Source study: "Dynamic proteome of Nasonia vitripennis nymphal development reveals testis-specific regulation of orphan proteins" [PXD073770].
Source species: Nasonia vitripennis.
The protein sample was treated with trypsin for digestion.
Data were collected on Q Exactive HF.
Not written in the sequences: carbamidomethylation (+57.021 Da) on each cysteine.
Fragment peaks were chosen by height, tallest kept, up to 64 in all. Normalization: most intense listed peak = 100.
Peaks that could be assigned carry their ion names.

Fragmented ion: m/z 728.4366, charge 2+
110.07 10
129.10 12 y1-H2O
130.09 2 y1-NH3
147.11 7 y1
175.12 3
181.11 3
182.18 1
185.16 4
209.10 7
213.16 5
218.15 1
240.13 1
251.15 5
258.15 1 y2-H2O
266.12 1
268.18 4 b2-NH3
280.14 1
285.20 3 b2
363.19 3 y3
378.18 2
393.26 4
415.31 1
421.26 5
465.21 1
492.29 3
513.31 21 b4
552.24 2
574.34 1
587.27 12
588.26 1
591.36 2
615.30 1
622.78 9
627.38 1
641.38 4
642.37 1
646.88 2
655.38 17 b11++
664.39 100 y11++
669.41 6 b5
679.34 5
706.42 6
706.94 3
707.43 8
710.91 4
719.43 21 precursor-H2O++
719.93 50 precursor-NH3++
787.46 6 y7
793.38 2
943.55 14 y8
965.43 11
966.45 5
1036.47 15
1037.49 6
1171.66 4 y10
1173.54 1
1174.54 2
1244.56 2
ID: KRLDRPLTLSEK - 0.99
Modifications: none
Elemental formula: C63H114N20O19
Theoretical neutral mass: 1454.8569 Da
Mass error: +1.2 ppm
Intensity explained: 62%
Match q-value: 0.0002
Protein match: Aconitate hydratase, mitochondrial (A0A7M7IW42)
Protein positions: 62-73
Order taken from the database: L3-D4, P6-L9, S10-E11
Apparently also in the isolation window: VIAHAGDLQSSCAK (2+), giving 213.16 b2 | 218.15 y2 | 378.18 y3 | 421.26 b4 | 465.21 y4 | 492.29 b5 | 552.24 y5 | 793.38 y7 | 965.43 y9 | 1036.47 y10 | 1244.56 y12